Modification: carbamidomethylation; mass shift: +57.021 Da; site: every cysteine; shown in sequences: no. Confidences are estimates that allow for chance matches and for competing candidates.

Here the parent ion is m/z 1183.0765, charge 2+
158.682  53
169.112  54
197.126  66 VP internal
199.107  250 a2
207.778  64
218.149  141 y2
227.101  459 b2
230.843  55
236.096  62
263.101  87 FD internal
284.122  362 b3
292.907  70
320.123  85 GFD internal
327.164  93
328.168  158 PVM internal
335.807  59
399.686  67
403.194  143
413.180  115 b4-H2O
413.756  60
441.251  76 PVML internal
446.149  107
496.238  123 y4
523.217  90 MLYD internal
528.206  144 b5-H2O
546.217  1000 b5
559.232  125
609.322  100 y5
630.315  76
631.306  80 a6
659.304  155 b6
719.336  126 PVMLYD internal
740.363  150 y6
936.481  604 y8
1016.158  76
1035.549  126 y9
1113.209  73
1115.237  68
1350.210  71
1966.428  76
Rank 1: [+26.0157]-EAGFDIIDGDSAIVPVMLYDAK, 40%

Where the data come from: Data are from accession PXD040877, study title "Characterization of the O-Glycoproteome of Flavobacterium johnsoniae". Sample: Flavobacterium johnsoniae UW101. Experimental condition: strain: UW101; material: soluble fraction; extract: SDS-PAGE gel bands, trypsin digest. Proteolysis was carried out with trypsin. Run on Orbitrap Fusion Lumos.